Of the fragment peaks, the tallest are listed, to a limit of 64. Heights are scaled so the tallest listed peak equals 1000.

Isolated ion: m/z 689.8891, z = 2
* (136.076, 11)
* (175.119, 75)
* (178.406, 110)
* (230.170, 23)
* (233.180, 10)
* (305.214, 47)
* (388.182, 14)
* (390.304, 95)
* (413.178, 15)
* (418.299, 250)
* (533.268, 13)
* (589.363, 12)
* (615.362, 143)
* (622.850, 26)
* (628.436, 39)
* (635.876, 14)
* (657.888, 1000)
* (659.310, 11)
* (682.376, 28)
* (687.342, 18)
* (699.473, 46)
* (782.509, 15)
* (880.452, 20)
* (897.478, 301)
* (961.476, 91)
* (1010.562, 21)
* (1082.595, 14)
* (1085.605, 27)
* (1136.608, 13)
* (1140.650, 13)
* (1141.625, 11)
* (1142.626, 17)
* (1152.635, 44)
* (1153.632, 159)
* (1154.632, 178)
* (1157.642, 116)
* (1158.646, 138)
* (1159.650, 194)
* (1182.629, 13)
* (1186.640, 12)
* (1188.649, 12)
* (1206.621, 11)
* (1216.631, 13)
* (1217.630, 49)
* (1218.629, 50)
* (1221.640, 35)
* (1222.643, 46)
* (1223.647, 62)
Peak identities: 175.119 -> y1, 533.268 -> y4, 961.476 -> y8, 418.299 -> b1, 628.436 -> b3, 699.473 -> b4, 388.182 -> y3-NH3, 687.342 -> y6-CH4SO, 897.478 -> y8-CH4SO, 782.509 -> b5-CH4SO, 1186.640 -> b8-H2O, 390.304 -> a1, 657.888 -> prec-CH4SO 2+, 305.214 -> cleaved tag
Interpretation: [TMTpro]-LPLAM[Oxidation]QTER (99%)
Modifications: a TMTpro tag on the N-terminus and oxidation on M5
Precursor mass error: +1.9 ppm
Bond coverage: 5 of 8
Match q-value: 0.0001
Order taken from the database: P2-L3, Q6-E8

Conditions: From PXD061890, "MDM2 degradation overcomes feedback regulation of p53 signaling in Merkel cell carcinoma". Species of origin: Homo sapiens. Digest: trypsin. Acquisition: HCD on Orbitrap Fusion Lumos.